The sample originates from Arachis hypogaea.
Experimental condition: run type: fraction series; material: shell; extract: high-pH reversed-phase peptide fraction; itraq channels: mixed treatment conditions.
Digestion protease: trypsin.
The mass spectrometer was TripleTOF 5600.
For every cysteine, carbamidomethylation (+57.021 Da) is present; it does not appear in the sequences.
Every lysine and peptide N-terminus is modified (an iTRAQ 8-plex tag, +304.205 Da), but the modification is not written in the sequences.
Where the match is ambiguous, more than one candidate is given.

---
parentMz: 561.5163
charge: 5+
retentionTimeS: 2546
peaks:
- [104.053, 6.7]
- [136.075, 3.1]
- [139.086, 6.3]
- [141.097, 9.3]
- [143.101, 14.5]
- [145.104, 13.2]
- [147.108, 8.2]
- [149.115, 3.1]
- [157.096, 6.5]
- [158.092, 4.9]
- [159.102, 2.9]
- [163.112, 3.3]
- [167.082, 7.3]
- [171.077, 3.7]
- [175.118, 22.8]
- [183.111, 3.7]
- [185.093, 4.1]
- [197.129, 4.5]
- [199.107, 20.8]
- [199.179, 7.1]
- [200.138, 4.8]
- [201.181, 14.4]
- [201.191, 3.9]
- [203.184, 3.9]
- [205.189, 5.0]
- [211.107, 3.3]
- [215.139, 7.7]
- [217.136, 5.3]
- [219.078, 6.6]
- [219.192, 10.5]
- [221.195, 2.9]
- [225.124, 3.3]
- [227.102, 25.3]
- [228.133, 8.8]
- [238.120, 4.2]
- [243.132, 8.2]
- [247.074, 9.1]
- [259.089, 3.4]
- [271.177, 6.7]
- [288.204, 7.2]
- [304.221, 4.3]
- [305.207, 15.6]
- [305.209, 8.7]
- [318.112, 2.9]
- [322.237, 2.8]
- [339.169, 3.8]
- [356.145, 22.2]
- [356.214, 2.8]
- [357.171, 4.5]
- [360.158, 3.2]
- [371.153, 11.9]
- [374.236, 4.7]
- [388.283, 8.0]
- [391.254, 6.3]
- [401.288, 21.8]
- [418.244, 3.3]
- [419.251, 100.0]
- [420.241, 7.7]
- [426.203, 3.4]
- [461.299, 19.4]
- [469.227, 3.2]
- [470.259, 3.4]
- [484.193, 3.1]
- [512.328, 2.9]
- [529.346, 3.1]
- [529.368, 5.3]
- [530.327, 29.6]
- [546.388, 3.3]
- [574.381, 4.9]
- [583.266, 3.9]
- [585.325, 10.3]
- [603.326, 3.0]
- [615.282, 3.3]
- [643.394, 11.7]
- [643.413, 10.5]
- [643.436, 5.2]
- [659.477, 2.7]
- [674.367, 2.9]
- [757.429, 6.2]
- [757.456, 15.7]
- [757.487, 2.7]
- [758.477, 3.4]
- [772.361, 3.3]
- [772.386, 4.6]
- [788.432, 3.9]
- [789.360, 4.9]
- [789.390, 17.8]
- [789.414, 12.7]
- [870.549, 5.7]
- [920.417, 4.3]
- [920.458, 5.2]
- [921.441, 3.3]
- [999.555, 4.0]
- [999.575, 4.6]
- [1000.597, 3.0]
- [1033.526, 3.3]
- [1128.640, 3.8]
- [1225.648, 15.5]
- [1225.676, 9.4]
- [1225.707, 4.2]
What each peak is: 175.118 -> y(1) | 288.204 -> y(2) | 401.288 -> y(3) | 530.327 -> y(4) | 643.413 -> y(5) | 757.456 -> y(6) | 870.549 -> y(7) | 999.575 -> y(8) | 1128.640 -> y(9) | 1225.676 -> y(10) | 419.251 -> b(1) | 674.367 -> b(4) | 789.414 -> b(5) | 920.458 -> b(6) | 1033.526 -> b(7) | 158.092 -> y(1)-NH3 | 271.177 -> y(2)-NH3 | 512.328 -> y(4)-H2O | 585.325 -> b(3)-H2O | 772.386 -> b(5)-NH3 | 391.254 -> a(1) | 318.112 -> internal ADM | 356.145 -> internal PEE | 360.158 -> internal DML | 371.153 -> internal PSAD | 469.227 -> internal PEEL | 470.259 -> internal ELNL | 615.282 -> internal PSADML | 659.477 -> internal LLK | 104.053 -> M immonium
Sequence: NPSADMLLKPEELNLELIR - 99%
Formula: C110[13C]14H211N31[15N]2O37S; Mass error: -11.5 ppm; Explained intensity: 43%; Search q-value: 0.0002; Precursor neutral mass: 2802.545 Da; Stretches of unproven order: P2-A4, L8-K9